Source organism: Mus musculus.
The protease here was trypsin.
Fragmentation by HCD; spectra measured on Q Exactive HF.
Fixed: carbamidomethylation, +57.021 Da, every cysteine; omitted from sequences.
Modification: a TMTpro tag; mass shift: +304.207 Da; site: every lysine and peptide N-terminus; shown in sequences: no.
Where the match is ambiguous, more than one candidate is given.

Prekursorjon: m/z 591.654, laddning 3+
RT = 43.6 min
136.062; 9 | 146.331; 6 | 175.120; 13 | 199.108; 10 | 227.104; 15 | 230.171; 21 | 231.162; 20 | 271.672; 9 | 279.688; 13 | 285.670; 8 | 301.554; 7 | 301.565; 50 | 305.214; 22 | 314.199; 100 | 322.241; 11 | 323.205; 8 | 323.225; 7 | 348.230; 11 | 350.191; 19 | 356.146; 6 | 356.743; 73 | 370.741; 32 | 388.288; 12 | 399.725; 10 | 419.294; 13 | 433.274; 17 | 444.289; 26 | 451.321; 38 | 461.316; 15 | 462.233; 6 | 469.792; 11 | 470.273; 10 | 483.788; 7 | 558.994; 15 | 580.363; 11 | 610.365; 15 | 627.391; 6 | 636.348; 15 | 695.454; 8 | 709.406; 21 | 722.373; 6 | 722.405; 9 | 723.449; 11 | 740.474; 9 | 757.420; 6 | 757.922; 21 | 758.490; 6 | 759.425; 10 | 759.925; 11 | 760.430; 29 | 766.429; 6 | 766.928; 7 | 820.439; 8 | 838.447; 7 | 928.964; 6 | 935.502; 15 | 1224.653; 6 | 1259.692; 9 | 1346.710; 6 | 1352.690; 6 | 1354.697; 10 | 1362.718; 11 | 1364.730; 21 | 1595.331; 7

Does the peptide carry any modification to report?
The answer is yes: phosphorylation on S3.

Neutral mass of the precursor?
From (m/z − 1.00728) × 3 we get 1771.940 Da.

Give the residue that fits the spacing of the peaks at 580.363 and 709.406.
The interval measures 129.043 and matches glutamate (E), residue mass 129.043.

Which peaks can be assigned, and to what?
m/z 451.321: y1
m/z 580.363: y2
m/z 709.406: y3
m/z 461.316: b1
m/z 231.162: b1++
m/z 279.688: b2++
m/z 838.447: b4
m/z 935.502: b5
m/z 627.391: b3-H3PO4
m/z 314.199: b3-H3PO4++
m/z 740.474: b4-H3PO4
m/z 820.439: b4-H2O
m/z 370.741: b4-H3PO4++
m/z 483.788: b6-H3PO4++
m/z 1224.653: b8-H3PO4
m/z 558.994: prec-H3PO4+++
m/z 356.146: int PEE
m/z 305.214: intact tag

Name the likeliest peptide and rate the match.
RPS[+79.9663]LPEEEK
Confidence: confident